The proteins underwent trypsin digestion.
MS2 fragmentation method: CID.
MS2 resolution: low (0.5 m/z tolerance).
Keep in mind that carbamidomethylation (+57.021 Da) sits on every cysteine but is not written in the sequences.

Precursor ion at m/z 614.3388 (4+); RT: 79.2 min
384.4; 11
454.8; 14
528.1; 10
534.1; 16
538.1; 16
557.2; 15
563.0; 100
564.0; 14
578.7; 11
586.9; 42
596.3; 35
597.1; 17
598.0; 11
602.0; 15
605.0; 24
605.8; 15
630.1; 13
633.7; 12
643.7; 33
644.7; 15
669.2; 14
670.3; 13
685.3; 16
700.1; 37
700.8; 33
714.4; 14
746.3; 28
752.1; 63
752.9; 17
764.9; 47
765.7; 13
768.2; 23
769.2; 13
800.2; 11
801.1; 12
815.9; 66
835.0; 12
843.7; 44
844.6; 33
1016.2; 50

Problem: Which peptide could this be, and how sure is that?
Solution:
1) SLLLELVSAELNPETGSEKPTVK	secure

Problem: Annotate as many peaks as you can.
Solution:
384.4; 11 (unassigned)
454.8; 14 (unassigned)
528.1; 10 (unassigned)
534.1; 16 (y15+++)
538.1; 16 (unassigned)
557.2; 15 (unassigned)
563.0; 100 (y16+++)
564.0; 14 (unassigned)
578.7; 11 (unassigned)
586.9; 42 (y11++)
596.3; 35 (y17+++)
597.1; 17 (unassigned)
598.0; 11 (unassigned)
602.0; 15 (unassigned)
605.0; 24 (unassigned)
605.8; 15 (unassigned)
630.1; 13 (unassigned)
633.7; 12 (unassigned)
643.7; 33 (y12++)
644.7; 15 (unassigned)
669.2; 14 (unassigned)
670.3; 13 (unassigned)
685.3; 16 (unassigned)
700.1; 37 (unassigned)
700.8; 33 (unassigned)
714.4; 14 (unassigned)
746.3; 28 (unassigned)
752.1; 63 (y21+++)
752.9; 17 (unassigned)
764.9; 47 (y14++)
765.7; 13 (unassigned)
768.2; 23 (unassigned)
769.2; 13 (unassigned)
800.2; 11 (unassigned)
801.1; 12 (unassigned)
815.9; 66 (unassigned)
835.0; 12 (unassigned)
843.7; 44 (y16++)
844.6; 33 (unassigned)
1016.2; 50 (unassigned)

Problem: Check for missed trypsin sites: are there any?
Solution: No.

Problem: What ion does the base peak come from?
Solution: The m/z 563.0 peak is y16+++, meaning the last 16 residues (SAELNPETGSEKPTVK), charge 3+.